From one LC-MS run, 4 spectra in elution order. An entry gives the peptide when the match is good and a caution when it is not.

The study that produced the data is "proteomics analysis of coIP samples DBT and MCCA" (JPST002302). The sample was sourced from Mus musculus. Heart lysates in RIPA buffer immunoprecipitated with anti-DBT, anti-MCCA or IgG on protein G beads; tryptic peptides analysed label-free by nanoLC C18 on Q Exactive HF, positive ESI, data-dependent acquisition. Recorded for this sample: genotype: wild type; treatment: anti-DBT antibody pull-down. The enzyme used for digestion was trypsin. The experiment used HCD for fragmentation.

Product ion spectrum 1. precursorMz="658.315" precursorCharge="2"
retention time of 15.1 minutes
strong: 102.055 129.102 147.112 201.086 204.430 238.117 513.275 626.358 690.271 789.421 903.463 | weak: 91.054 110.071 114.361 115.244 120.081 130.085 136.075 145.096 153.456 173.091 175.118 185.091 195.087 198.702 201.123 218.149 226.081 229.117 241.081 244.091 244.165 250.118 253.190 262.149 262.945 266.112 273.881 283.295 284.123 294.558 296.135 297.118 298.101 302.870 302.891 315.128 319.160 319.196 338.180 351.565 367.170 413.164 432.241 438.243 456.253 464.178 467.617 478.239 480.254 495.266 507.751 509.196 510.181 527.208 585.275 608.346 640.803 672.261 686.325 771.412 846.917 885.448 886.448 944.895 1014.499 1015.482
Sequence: E[Dehydrated]TAENYLGHTAK (possible, 50%); or ET[Dehydrated]AENYLGHTAK (unlikely, 25%); or ETAE[Dehydrated]NYLGHTAK (unlikely, 10%)
The doubt is over which residue is modified.
Measured neutral mass: 1314.615 Da
Fragment assignments (first sequence): 102.055 immonium E; 110.071 immonium H; 129.102 y1-H2O; 130.085 y1-NH3; 136.075 immonium Y; 145.096 internal TA-CO; 147.112 y1; 173.091 internal TA; 185.091 a2; 195.087 internal GH; 201.086 internal AE; 201.123 y2-NH3; 218.149 y2; 226.081 internal EN-H2O; 244.091 internal EN; 266.112 b3-H2O; 284.123 b3; 296.135 internal GHT; 297.118 internal AEN-H2O; 315.128 internal AEN; 319.196 y3; 367.170 internal GHTA; 413.164 b4; 438.243 y4-H2O; 456.253 y4; 495.266 y5-H2O; 507.751 y9-H2O^2+; 509.196 b5-H2O; 510.181 b5-NH3; 513.275 y5; 527.208 b5; 608.346 y6-H2O; 626.358 y6; 672.261 b6-H2O; 690.271 b6; 771.412 y7-H2O; 789.421 y7; 885.448 y8-H2O; 903.463 y8; 1014.499 y9-H2O; 1015.482 y9-NH3

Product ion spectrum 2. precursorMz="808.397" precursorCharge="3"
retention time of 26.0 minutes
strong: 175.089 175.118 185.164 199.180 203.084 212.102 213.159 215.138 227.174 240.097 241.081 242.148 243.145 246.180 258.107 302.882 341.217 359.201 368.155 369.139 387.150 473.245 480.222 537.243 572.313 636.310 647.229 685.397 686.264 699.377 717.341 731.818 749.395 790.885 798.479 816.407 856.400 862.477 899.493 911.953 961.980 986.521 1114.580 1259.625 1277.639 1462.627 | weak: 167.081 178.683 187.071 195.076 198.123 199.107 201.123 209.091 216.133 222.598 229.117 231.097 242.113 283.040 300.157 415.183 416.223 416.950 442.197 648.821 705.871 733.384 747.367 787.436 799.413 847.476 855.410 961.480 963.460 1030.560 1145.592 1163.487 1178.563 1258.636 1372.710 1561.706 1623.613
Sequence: AMQ[Deamidated]DAEVSKSDIGEVILVGGM[Oxidation]TR (probable, 90%)
Molecular formula: C100H171N27O38S2; Backbone bonds with an ion: 11 of 22; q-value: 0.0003; Measured neutral mass: 2422.169 Da; Residues the ladder does not order: A1-M2, Q3-E6, V7-D11, I12-E14, M21-T22
Fragment assignments: 175.089 a2; 175.118 y1; 203.084 b2; 212.102 y3^2+; 359.201 y3-CH4SO; 415.183 internal DAEV; 416.223 y4-CH4SO; 473.245 y5-CH4SO; 480.222 y4; 537.243 y5; 572.313 y6-CH4SO; 636.310 y6; 647.229 b6; 685.397 y7-CH4SO; 731.818 b14^2+; 749.395 y7; 798.479 y8-CH4SO; 862.477 y8; 1163.487 b11; 1462.627 b14; 1561.706 b15

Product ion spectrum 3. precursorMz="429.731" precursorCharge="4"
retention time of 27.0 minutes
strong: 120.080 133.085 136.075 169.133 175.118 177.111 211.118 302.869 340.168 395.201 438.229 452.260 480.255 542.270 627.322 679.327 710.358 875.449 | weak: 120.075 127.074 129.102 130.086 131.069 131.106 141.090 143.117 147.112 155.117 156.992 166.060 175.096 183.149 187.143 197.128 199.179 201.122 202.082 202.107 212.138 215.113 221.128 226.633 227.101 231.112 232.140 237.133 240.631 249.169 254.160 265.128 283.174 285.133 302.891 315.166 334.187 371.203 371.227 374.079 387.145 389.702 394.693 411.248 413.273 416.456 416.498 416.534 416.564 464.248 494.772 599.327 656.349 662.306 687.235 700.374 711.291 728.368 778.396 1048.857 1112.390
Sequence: [Delta:H(2)C(2)]-ARPEFTLPVHFYGR (probable, 85%)
Backbone bonds with an ion: 11 of 13; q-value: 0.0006; Measured neutral mass: 1714.895 Da; Residues the ladder does not order: A1-R2, P3-E4
Fragment assignments: 120.080 immonium F; 136.075 immonium Y; 169.133 internal PV-CO; 175.118 y1; 197.128 internal PV; 215.113 y2-NH3; 227.101 internal PE; 232.140 y2; 237.133 b2-NH3; 240.631 b4^2+; 254.160 b2; 285.133 internal HF; 334.187 b3-NH3; 340.168 y5^2+; 389.702 y6^2+; 395.201 y3; 438.229 y7^2+; 452.260 a4; 480.255 b4; 494.772 y8^2+; 542.270 y4; 599.327 a5; 627.322 b5; 662.306 y5-NH3; 679.327 y5; 700.374 a6; 710.358 b6-H2O; 728.368 b6; 778.396 y6; 875.449 y7

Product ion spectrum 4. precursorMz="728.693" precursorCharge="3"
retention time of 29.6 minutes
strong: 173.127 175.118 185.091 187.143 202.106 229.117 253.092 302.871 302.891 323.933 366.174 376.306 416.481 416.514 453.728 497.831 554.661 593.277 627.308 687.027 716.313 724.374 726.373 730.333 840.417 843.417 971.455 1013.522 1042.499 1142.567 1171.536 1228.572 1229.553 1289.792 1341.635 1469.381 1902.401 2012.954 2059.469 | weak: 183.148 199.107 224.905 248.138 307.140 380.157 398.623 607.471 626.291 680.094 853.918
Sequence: no confident match
Measured neutral mass: 2183.057 Da